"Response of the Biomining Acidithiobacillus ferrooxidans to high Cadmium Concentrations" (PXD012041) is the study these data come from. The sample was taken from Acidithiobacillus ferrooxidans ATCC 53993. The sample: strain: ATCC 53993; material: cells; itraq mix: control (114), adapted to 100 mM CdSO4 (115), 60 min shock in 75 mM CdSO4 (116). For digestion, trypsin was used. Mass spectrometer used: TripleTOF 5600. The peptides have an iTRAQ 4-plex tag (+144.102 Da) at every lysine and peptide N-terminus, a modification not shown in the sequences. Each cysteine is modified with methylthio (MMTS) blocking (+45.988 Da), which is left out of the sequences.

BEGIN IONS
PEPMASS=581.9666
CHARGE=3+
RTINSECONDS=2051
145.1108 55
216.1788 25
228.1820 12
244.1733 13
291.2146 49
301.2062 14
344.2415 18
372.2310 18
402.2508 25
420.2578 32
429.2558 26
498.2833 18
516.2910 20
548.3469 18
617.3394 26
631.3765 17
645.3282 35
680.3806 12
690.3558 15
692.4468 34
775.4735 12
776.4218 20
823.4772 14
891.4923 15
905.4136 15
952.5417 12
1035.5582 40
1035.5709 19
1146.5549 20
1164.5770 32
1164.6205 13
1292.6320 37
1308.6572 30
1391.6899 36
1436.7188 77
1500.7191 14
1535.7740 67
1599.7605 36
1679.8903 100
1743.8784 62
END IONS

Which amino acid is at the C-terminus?
Lysine (K).

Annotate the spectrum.
291.21 y1; 420.26 y2; 692.45 y3; 823.48 y4; 952.54 y5; 1500.72 y11; 244.17 b1; 372.23 b3; 429.26 b4; 516.29 b5; 645.33 b6; 402.25 y2-H2O; 1035.57 y6-CH4SO; 1308.66 y9-CH4SO; 1436.72 y11-CH4SO; 498.28 b5-H2O; 216.18 a1; 344.24 a3; 1743.88 precursor

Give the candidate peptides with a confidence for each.
VGAGSEM[+15.9949]EMKEK - 0.90 or VGAGSEMEM[+15.9949]KEK - 0.05
The fragments leave the site open.

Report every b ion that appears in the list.
b1, b3, b4, b5 and b6.

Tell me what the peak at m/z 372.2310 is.
Identity of m/z 372.2310: b3 - the first 3 residues (VGA), charge 1+.

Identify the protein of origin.
Chaperonin GroEL (groEL, B5EN19), residues 381 to 392.